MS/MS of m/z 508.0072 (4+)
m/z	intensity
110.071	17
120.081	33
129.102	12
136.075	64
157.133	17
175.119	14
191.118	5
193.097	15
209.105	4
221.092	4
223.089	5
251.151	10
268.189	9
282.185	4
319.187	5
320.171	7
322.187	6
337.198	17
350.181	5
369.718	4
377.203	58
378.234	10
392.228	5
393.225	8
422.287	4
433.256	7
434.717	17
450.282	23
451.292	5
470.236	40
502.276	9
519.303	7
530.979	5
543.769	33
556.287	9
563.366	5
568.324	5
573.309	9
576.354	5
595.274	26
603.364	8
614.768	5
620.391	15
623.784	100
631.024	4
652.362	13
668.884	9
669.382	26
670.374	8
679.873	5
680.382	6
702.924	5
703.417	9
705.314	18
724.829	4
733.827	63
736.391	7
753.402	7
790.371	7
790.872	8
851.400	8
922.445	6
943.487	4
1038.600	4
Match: KAHLLGYGCFADYATSRR
Confidence in the match: confident
Modified residues: none; Formula: C90H137N27O25S; Calculated monoisotopic mass: 2028.0000 Da; Error: -0.1 ppm; Bonds covered: 12 of 17; Taxon: Akkermansia muciniphila; Residues the ladder does not order: K1-H3, Y13-A14, T15-R17
What each peak is: y11(2+) 623.784, Y immonium 136.075, y13(2+) 733.827, y6(2+) 377.203, y8(2+) 470.236, F immonium 120.081, y9(2+) 543.769, y10(2+) 595.274, b4 450.282, y12(2+) 705.314, b3 337.198, y7(2+) 434.717, H immonium 110.071, int(GY-CO) 193.097, b6 620.391, y1 175.119, y4-H2O(2+) 251.151, y5-NH3 573.309, y4-NH3 502.276, b6-NH3 603.364, y14(2+) iso1 790.872, y7-NH3 851.400, y14(2+) 790.371, b4-NH3 433.256, y4 519.303, b3-NH3 320.171, y6 753.402, int(AHL) 322.187, y8-NH3 922.445, b7(2+) 392.228, b5 563.366, b3-H2O 319.187, b5(2+) 282.185, int(GY) 221.092, int(AH) 209.105, a4 422.287, b9 943.487, y13-H2O(2+) 724.829

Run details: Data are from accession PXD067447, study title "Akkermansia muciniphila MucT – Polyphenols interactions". Biological source: Akkermansia muciniphila ATCC BAA-835. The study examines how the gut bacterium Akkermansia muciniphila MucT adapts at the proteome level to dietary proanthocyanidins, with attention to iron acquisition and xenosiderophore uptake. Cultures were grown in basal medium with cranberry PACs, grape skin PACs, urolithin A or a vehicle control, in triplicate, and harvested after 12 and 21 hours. Sample conditions: strain: MucT (ATCC BAA-835); material: cells; medium: basal medium; treatment: vehicle control; time: 21 h. Proteins were digested with trypsin. Which instrument and fragmentation? Orbitrap Exploris 480 and HCD.